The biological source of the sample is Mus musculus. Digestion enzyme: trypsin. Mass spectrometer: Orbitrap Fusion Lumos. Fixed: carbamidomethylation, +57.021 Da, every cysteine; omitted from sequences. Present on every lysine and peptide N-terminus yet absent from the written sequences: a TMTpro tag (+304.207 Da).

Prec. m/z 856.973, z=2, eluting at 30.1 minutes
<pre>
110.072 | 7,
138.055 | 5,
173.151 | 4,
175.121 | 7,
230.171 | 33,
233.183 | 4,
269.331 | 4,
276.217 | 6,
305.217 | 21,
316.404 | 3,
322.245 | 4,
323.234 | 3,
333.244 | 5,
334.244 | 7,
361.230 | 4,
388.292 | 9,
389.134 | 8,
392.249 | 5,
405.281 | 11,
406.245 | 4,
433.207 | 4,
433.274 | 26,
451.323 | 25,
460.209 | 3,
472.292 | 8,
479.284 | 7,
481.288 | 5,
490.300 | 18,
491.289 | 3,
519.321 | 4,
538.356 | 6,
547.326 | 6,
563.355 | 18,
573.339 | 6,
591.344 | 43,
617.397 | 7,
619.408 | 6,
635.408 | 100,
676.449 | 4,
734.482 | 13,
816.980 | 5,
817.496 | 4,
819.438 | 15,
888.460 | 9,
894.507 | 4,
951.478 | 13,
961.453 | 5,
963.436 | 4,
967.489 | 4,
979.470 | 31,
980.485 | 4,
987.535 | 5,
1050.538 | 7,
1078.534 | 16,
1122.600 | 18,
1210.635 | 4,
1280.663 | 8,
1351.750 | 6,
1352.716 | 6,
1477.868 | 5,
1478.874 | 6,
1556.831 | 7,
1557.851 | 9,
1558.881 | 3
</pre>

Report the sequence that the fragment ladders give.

At charge 2+, a precursor m/z of 856.973 gives a neutral mass of 1711.931 Da.

From a start of water plus a proton (19.018), the y ions read from the C-terminal end:
y1 451.323: +432.305 = K(+304.21)
y2 538.356: +87.033 = S
y3 635.408: +97.052 = P
y4 734.482: +99.074 = V
y5 894.507: +160.025 = C(+57.02)
y7 1122.600: +228.093 = a gap that could be D + L/I, or E + V, or M + P, or N + N
y9 1280.663: +158.063 = a gap that could be A + S, or G + T
Step from the final y ion to the whole peptide (MH+): 432.28 = Q with the terminal +304.21

The b series goes from the N-terminus, and its starting value is a proton (1.007):
b1 433.274: +432.267 = Q with the terminal +304.21
b2 490.300: +57.026 = G
b3 591.344: +101.044 = T
b5 819.438: +228.094 = a gap that could be D + L/I, or E + V, or M + P, or N + N
b6 979.470: +160.032 = C(+57.02)
b7 1078.534: +99.064 = V
MH+ less water exceeds the last b ion by 616.39, corresponding to an unassigned stretch

Together the steps give QGT(228.094 Da)CVPSK, with each open stretch written as its mass.

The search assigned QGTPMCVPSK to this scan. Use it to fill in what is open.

Gap 228.094 -> PM (228.093)
Its calculated mass is 1711.925 Da, and the precursor gives 1711.931.

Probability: 0.99
Annotation: y3 = 635.408 | b3 = 591.344 | b6 = 979.470 | b1 = 433.274 | y1 = 451.323 | cleaved tag = 305.217 | a3 = 563.355 | b2 = 490.300 | y7 = 1122.600 | b7 = 1078.534 | b5 = 819.438 | y4 = 734.482 | a6 = 951.478 | a1 = 405.281 | y9 = 1280.663 | internal-PMC = 389.134 | y3-H2O = 617.397 | a7 = 1050.538 | b3-H2O = 573.339 | y2 = 538.356 | b6-H2O = 961.453 | y5 = 894.507